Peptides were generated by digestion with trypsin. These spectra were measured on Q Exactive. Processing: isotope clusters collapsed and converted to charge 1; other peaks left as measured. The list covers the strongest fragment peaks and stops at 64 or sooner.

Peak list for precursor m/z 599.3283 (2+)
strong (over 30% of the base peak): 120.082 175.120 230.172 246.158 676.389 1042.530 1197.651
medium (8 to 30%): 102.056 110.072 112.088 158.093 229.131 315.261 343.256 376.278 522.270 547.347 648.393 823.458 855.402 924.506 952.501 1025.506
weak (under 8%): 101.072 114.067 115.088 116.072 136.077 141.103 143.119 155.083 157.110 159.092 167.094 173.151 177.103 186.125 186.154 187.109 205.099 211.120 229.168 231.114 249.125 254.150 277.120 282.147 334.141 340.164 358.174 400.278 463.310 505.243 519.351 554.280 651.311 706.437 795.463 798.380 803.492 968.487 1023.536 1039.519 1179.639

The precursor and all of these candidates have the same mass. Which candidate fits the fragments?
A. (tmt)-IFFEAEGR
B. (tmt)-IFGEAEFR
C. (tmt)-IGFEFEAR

Choice C, (tmt)-IGFEFEAR.

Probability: 0.99
Ion assignments:
y1 175.120
y2 246.158
y4 522.270
y5 651.311
y6 798.380
y7 855.402
b1 343.256
b2 400.278
b3 547.347
b4 676.389
b5 823.458
b6 952.501
b7 1023.536
y1-18 157.110
y1-17 158.093
y2-17 229.131
y3-17 358.174
y4-17 505.243
a1 315.261
a3 519.351
a4 648.393
a5 795.463
a6 924.506
precursor 1197.651
GF-28 internal 177.103
GF internal 205.099
FE-28 internal 249.125
FE internal 277.120
GFE internal 334.141
imm E 102.056
imm R-17 112.088
imm F 120.082
intact tag 230.172